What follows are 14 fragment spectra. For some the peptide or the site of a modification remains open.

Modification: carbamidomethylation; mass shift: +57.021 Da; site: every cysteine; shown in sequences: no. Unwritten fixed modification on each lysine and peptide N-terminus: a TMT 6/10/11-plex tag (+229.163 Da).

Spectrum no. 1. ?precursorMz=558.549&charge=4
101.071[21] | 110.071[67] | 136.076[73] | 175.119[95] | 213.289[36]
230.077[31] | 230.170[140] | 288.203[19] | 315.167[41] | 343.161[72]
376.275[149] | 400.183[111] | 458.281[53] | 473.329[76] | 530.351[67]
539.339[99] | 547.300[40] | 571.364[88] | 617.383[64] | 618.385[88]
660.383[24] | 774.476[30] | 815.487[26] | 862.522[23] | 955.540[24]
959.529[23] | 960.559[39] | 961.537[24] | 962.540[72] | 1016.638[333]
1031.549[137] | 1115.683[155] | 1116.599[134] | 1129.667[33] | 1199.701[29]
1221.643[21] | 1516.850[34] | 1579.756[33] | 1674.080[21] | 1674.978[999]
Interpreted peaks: 376.275 is y(1), 539.339 is y(2), 955.540 is b(6), 1221.643 is b(8), 1579.756 is b(11), 101.071 is Imm-Q, 110.071 is Imm-H, 136.076 is Imm-Y, 230.170 is whole tag
Call: IEQLQNHENEDIYK
Estimated confidence: fairly high
Molecular formula: C92[13C]8H157N23[15N]2O32; Share of listed intensity explained: 17%; Cleavages seen: 5 of 13; Protein match: Importin subunit alpha-3 (KPNA4, O00629)

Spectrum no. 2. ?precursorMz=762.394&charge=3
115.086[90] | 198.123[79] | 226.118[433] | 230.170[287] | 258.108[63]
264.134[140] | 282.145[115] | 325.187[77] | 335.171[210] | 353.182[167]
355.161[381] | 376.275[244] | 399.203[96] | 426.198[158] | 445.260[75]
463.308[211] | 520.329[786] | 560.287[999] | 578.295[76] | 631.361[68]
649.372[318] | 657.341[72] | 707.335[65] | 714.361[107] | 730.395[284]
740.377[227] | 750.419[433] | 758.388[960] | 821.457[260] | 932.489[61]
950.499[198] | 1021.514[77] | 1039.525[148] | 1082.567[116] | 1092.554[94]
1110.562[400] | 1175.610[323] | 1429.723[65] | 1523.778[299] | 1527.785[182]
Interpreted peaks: 376.275 is y(1), 463.308 is y(2), 520.329 is y(3), 649.372 is y(4), 325.187 is y(4)^2, 750.419 is y(5), 821.457 is y(6), 950.499 is y(7), 1175.610 is y(9), 1527.785 is y(13), 445.260 is b(2), 560.287 is b(3), 657.341 is b(4), 758.388 is b(5), 1039.525 is b(8), 1110.562 is b(9), 631.361 is y(4)-H2O, 932.489 is y(7)-H2O, 740.377 is b(5)-H2O, 1021.514 is b(8)-H2O, 1092.554 is b(9)-H2O, 730.395 is a(5), 1082.567 is a(9), 198.123 is internal PQ-CO, 226.118 is internal PQ, 258.108 is internal QE, 264.134 is internal PPS-H2O, 282.145 is internal PPS, 353.182 is internal PPSA, 355.161 is internal PQE, 426.198 is internal APQE, 578.295 is internal PPSAPQ, 230.170 is whole tag
Call: SQDPTPPSAPQEATEGSK
Estimated confidence: high
Molecular formula: C91[13C]8H159N23[15N]2O36; Share of listed intensity explained: 90%; Cleavages seen: 13 of 17; Protein match: Serine/threonine-protein phosphatase 6 regulatory subunit 1 (PPP6R1, Q9UPN7)

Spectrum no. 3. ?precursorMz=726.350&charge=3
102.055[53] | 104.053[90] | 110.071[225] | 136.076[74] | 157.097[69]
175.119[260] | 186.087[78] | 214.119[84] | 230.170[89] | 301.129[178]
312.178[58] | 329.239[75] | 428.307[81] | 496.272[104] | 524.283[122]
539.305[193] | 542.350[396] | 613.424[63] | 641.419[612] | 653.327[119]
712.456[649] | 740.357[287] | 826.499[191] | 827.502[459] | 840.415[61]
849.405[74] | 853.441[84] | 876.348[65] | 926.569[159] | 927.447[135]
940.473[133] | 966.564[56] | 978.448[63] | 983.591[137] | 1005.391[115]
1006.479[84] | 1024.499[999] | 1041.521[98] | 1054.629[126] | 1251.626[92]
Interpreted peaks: 175.119 is y(1), 496.272 is b(2), 849.405 is b(5), 978.448 is b(6), 102.055 is Imm-E, 110.071 is Imm-H, 136.076 is Imm-Y, 230.170 is whole tag
Call: EHHTDEYEYDELIVR
Estimated confidence: fairly high
Molecular formula: C93[13C]4H142N23[15N]O33; Share of listed intensity explained: 13%; Cleavages seen: 4 of 14; Protein match: Protein-glutamine gamma-glutamyltransferase K (TGM1, P22735)

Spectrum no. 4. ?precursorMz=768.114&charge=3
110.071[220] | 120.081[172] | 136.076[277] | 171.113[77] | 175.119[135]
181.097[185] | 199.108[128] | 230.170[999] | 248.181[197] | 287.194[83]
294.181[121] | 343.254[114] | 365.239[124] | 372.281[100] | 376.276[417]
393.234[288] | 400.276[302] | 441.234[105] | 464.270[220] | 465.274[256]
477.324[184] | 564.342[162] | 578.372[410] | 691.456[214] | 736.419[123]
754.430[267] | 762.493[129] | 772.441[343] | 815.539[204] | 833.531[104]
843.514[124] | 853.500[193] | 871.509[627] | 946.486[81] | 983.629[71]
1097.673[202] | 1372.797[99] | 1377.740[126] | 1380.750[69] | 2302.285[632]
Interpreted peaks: 376.276 is y(1), 477.324 is y(2), 578.372 is y(3), 691.456 is y(4), 762.493 is y(5), 833.531 is y(6), 287.194 is b(1), 400.276 is b(2), 772.441 is b(6), 871.509 is b(7), 754.430 is b(6)-H2O, 853.500 is b(7)-H2O, 1380.750 is b(12)-H2O, 372.281 is a(2), 843.514 is a(7), 441.234 is internal PTLE, 230.170 is whole tag
Call: GIPSTSVPTLESAAAITTK
Estimated confidence: high
Molecular formula: C96[13C]8H178N22[15N]2O33; Share of listed intensity explained: 53%; Cleavages seen: 10 of 18; Protein match: Phosphatase and actin regulator 4 (PHACTR4, Q8IZ21)

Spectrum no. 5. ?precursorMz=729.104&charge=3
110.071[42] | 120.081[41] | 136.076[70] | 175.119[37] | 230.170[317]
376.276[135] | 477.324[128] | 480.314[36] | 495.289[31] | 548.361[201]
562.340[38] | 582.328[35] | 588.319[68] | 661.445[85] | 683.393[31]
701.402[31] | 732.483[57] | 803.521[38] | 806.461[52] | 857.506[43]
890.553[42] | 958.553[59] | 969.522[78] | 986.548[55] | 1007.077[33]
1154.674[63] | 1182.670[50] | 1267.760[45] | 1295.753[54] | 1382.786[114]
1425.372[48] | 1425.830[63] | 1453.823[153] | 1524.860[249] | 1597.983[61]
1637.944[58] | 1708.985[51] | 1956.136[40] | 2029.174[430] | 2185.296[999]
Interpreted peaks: 376.276 is y(1), 477.324 is y(2), 548.361 is y(3), 661.445 is y(4), 732.483 is y(5), 803.521 is y(6), 890.553 is y(7), 1597.983 is y(13), 588.319 is b(3), 701.402 is b(4), 857.506 is b(5), 986.548 is b(6), 1182.670 is b(8), 1295.753 is b(9), 1382.786 is b(10), 1453.823 is b(11), 1524.860 is b(12), 1637.944 is b(13), 1708.985 is b(14), 683.393 is b(4)-H2O, 969.522 is b(6)-NH3, 958.553 is a(6), 1154.674 is a(8), 1267.760 is a(9), 1425.830 is a(11), 2185.296 is p, 230.170 is whole tag
Call: TQELREPVLSAAIATK
Estimated confidence: high
Molecular formula: C91[13C]8H171N23[15N]2O29; Share of listed intensity explained: 78%; Cleavages seen: 12 of 15; Protein match: Choline/ethanolamine kinase (CHKB, Q9Y259)

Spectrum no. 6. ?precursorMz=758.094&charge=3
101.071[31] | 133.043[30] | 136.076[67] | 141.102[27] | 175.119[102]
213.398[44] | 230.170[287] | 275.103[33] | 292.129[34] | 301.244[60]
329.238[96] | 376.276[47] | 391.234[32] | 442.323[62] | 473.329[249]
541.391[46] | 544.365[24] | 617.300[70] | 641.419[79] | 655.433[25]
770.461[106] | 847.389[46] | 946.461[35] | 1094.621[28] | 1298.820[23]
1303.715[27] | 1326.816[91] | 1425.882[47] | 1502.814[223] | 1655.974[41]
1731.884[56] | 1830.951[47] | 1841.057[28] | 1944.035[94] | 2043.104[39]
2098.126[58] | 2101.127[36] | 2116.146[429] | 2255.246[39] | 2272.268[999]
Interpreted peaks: 175.119 is y(1), 617.300 is y(5), 847.389 is y(7), 946.461 is y(8), 1303.715 is y(9), 1502.814 is y(11), 1731.884 is y(13), 1830.951 is y(14), 1944.035 is y(15), 329.238 is b(1), 442.323 is b(2), 541.391 is b(3), 655.433 is b(4), 770.461 is b(5), 1326.816 is b(8), 1425.882 is b(9), 1655.974 is b(11), 1841.057 is b(13), 301.244 is a(1), 1298.820 is a(8), 2272.268 is p, 101.071 is Imm-Q, 230.170 is whole tag
Call: VLVNDAQKVTEGQQER
Estimated confidence: high
Molecular formula: C91[13C]8H168N26[15N]2O32; Share of listed intensity explained: 67%; Cleavages seen: 11 of 15; Protein match: Transcription intermediary factor 1-beta (TRIM28, Q13263)

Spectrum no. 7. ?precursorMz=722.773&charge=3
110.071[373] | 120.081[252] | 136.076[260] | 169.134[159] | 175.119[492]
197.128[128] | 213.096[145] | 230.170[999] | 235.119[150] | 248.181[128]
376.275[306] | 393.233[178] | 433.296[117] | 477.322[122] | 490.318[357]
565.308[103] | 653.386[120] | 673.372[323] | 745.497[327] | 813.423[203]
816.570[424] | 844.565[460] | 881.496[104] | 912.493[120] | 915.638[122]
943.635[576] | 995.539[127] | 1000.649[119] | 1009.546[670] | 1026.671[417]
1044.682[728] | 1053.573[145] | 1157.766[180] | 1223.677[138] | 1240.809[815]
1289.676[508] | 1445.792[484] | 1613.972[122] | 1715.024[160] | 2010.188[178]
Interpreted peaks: 175.119 is y(1), 813.423 is y(6), 912.493 is y(7), 1009.546 is y(8), 1223.677 is y(10), 745.497 is b(3), 844.565 is b(4), 943.635 is b(5), 1044.682 is b(6), 1157.766 is b(7), 1026.671 is b(6)-H2O, 816.570 is a(4), 915.638 is a(5), 169.134 is internal PV-CO, 197.128 is internal PV, 120.081 is Imm-F, 136.076 is Imm-Y, 230.170 is whole tag
Call: KASVVTLPVYLNFTR
Estimated confidence: high
Molecular formula: C96[13C]8H170N22[15N]2O25; Share of listed intensity explained: 56%; Cleavages seen: 8 of 14; Protein match: Cytoplasmic dynein 1 heavy chain 1 (DYNC1H1, Q14204)

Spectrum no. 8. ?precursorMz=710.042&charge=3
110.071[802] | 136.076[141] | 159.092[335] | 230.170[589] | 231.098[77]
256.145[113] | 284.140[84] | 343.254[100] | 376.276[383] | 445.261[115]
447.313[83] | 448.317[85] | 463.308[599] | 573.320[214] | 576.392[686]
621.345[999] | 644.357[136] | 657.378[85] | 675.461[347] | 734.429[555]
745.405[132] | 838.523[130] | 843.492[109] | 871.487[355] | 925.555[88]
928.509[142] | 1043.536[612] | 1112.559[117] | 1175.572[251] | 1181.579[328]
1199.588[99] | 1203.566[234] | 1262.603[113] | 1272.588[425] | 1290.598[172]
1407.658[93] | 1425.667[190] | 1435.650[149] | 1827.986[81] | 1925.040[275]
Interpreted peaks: 376.276 is y(1), 463.308 is y(2), 576.392 is y(3), 675.461 is y(4), 838.523 is y(5), 925.555 is y(6), 343.254 is b(1), 621.345 is b(3), 734.429 is b(4), 871.487 is b(5), 928.509 is b(6), 1043.536 is b(7), 1203.566 is b(8), 1290.598 is b(9), 1272.588 is b(9)-H2O, 1435.650 is b(10)-H2O, 843.492 is a(5), 1175.572 is a(8), 1262.603 is a(9), 110.071 is Imm-H, 136.076 is Imm-Y, 230.170 is whole tag
Call: LYDLHGDCSYVLSK
Estimated confidence: high
Molecular formula: C90[13C]8H152N20[15N]2O28S; Share of listed intensity explained: 75%; Cleavages seen: 12 of 13; Protein match: Mucin-5B (MUC5B, Q9HC84)

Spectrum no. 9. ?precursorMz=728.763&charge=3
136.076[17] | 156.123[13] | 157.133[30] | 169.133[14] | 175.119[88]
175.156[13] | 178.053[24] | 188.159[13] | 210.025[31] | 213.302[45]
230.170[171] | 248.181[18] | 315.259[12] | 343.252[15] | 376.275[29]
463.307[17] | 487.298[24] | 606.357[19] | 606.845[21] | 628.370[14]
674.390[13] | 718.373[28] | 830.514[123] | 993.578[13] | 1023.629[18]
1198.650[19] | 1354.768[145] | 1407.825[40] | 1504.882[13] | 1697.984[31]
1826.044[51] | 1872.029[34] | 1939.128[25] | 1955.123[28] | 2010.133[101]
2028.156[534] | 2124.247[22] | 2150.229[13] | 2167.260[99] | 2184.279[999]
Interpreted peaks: 175.119 is y(1), 487.298 is y(4), 1354.768 is y(9), 830.514 is b(3), 1697.984 is b(8), 1826.044 is b(9), 1939.128 is b(10), 2184.279 is p, 136.076 is Imm-Y, 230.170 is whole tag
Call: KQDAFYKEQLAR
Estimated confidence: high
Molecular formula: C91[13C]12H165N22[15N]3O26; Share of listed intensity explained: 56%; Cleavages seen: 5 of 11; Protein match: MICOS complex subunit MIC19 (CHCHD3, Q9NX63)

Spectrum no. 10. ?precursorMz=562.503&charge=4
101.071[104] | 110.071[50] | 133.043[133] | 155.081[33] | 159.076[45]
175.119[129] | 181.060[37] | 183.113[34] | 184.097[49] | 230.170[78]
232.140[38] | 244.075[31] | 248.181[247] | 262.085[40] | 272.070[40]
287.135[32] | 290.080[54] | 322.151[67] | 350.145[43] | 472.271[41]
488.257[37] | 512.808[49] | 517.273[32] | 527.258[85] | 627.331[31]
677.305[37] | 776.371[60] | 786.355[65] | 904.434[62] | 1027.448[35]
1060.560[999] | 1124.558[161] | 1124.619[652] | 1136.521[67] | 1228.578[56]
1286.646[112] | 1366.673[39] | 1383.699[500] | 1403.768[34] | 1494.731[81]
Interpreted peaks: 175.119 is y(1), 287.135 is y(2)-NH3, 1136.521 is y(10)-H2O, 101.071 is Imm-Q, 110.071 is Imm-H, 133.043 is Imm-C(cam), 230.170 is whole tag
Call: TGQCECQPGITGQHCER
Estimated confidence: low

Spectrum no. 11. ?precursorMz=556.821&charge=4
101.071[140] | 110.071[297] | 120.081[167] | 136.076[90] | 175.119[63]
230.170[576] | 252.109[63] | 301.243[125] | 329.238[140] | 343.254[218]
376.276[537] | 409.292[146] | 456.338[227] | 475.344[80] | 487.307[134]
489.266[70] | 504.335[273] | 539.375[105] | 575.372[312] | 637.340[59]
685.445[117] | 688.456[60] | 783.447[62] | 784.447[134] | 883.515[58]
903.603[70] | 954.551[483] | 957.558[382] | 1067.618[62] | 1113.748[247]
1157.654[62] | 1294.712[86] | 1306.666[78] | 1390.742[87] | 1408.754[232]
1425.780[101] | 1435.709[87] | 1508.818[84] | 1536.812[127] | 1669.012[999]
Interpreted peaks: 376.276 is y(1), 504.335 is y(2), 575.372 is y(3), 688.456 is y(4), 1067.618 is y(7), 343.254 is b(1), 456.338 is b(2), 685.445 is b(4), 1157.654 is b(8), 1294.712 is b(9), 1408.754 is b(10), 1536.812 is b(11), 487.307 is y(2)-NH3, 539.375 is b(3)-H2O, 1390.742 is b(10)-H2O, 1508.818 is a(11), 252.109 is internal HN, 101.071 is Imm-Q, 110.071 is Imm-H, 120.081 is Imm-F, 230.170 is whole tag
Call: LITQTFSHHNQLAQK
Estimated confidence: high
Molecular formula: C94[13C]8H164N26[15N]2O27; Share of listed intensity explained: 53%; Cleavages seen: 10 of 14; Protein match: Nuclear migration protein nudC (NUDC, Q9Y266)

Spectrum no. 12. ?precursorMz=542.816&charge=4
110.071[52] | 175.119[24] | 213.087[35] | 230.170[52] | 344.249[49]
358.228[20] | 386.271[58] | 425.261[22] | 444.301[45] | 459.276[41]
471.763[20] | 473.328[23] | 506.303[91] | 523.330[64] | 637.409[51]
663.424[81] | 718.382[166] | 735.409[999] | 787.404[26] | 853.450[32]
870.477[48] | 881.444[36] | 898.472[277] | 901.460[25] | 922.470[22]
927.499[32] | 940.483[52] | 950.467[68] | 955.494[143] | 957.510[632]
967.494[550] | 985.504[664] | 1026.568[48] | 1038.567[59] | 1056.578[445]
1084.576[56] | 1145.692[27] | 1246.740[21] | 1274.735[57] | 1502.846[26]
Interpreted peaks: 175.119 is y(1), 425.261 is y(3), 358.228 is b(1), 459.276 is b(2), 1145.692 is b(6), 1274.735 is b(7), 1502.846 is b(9), 1246.740 is a(7), 110.071 is Imm-H, 230.170 is whole tag
Call: QTISEKEVELQHIR
Estimated confidence: fairly high
Molecular formula: C89[13C]8H164N24[15N]2O29; Share of listed intensity explained: 7%; Cleavages seen: 7 of 13; Protein match: Golgin subfamily B member 1 (GOLGB1, Q14789)

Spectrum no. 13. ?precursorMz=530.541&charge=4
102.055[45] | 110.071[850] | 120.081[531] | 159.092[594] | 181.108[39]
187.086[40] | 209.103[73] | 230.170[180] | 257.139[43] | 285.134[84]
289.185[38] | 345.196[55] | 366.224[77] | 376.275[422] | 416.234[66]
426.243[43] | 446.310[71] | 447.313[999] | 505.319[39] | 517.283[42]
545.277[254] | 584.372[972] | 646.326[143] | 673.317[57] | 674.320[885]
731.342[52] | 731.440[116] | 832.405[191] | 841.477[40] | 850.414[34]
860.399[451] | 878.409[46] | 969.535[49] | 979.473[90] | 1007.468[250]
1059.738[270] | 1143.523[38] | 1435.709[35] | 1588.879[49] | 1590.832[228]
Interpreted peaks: 376.275 is y(1), 505.319 is y(2), 841.477 is b(5), 969.535 is b(6), 102.055 is Imm-E, 110.071 is Imm-H, 120.081 is Imm-F, 230.170 is whole tag
Call: VLHFDQVTENTTEK
Estimated confidence: fairly high
Molecular formula: C88[13C]8H153N21[15N]2O30; Share of listed intensity explained: 25%; Cleavages seen: 4 of 13; Protein match: Serpin B4 (SERPINB4, P48594)

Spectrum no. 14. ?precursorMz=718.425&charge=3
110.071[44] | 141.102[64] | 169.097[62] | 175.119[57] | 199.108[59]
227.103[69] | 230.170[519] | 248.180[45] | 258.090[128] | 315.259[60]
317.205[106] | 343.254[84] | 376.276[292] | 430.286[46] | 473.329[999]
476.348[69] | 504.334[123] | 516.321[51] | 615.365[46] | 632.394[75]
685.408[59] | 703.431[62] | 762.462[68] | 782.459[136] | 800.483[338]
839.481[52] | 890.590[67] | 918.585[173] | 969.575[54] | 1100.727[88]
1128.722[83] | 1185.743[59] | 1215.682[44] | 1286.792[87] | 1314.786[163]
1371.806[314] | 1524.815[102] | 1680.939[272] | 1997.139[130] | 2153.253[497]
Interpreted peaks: 376.276 is y(1), 473.329 is y(2), 685.408 is y(4), 782.459 is y(5), 839.481 is y(6), 343.254 is b(1), 430.286 is b(2), 918.585 is b(4), 1128.722 is b(6), 1185.743 is b(7), 1314.786 is b(8), 1371.806 is b(9), 1680.939 is b(12), 315.259 is a(1), 890.590 is a(4), 1100.727 is a(6), 1286.792 is a(8), 2153.253 is p, 230.170 is whole tag
Call: LSMKPLGEGPPDPK
Estimated confidence: high
Molecular formula: C89[13C]12H168N19[15N]3O26S; Share of listed intensity explained: 69%; Cleavages seen: 10 of 13; Protein match: Brefeldin A-inhibited guanine nucleotide-exchange protein 2 (ARFGEF2, Q9Y6D5)

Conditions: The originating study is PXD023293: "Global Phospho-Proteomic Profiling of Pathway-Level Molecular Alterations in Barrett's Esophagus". The sample originates from Homo sapiens. The protease here was trypsin. The instrument was Q Exactive HF-X. Peaks come from MaxQuant's processed lists, in which most multiply charged fragments are given as 1+.